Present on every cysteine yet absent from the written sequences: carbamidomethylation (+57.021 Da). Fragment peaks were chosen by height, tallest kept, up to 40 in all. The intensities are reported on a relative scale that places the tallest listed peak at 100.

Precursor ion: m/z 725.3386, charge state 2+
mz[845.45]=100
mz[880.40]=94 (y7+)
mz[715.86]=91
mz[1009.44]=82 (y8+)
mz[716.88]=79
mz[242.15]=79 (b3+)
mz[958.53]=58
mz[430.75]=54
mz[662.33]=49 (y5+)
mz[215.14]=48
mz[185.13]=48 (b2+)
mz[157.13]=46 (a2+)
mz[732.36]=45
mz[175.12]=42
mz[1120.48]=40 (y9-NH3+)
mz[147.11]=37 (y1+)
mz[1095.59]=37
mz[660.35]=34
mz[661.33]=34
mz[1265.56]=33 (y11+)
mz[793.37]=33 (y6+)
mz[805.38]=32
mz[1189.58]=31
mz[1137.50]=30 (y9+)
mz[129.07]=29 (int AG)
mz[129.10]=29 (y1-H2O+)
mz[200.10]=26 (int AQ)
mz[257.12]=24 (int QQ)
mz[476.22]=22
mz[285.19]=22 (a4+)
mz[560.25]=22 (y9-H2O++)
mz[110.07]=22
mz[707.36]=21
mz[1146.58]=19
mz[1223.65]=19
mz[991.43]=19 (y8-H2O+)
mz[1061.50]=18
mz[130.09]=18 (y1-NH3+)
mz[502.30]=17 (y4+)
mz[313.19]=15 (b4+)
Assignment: LAGAQESMCQQVK (0.90)
PTMs: only the fixed ones | Elemental formula: C58H100N18O21S2 | Precursor mass error: -8.6 ppm | Explained intensity: 50% | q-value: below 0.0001 | From protein: Huntingtin-interacting protein 1 (Hip1, Q8VD75) | Measured neutral mass: 1448.663 Da | Stretches of unproven order: L1-A2, Q10-V12
Looks chimeric with: QVQHILASASPSGR, 2+, precursor 725.89. Ions: y1+ 175.12, y7+ 661.33, y8+ 732.36, y9+ 845.45, y10+ 958.53, y11+ 1095.59, y12+ 1223.65

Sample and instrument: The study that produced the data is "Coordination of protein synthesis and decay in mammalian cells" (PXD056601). organism=Mus musculus. The study asks how changes in global protein synthesis rates alter protein degradation and dilution rates in mammalian cells. It combines live-cell imaging and modelling with label-free proteomics of mouse fibroblasts (NIH/3T3) and mouse embryonic stem cells (CGR8) treated with cycloheximide or DMSO vehicle. FASP digestion (TCEP reduction, iodoacetamide alkylation, trypsin/LysC), C18 StageTip desalting; nanoLC on 50 cm C18 column, 150 min gradient, Orbitrap Exploris 480, data-dependent HCD acquisition, label-free quantification. Peptides were generated by digestion with trypsin. Acquisition details: instrument Orbitrap Exploris 480, fragmentation HCD.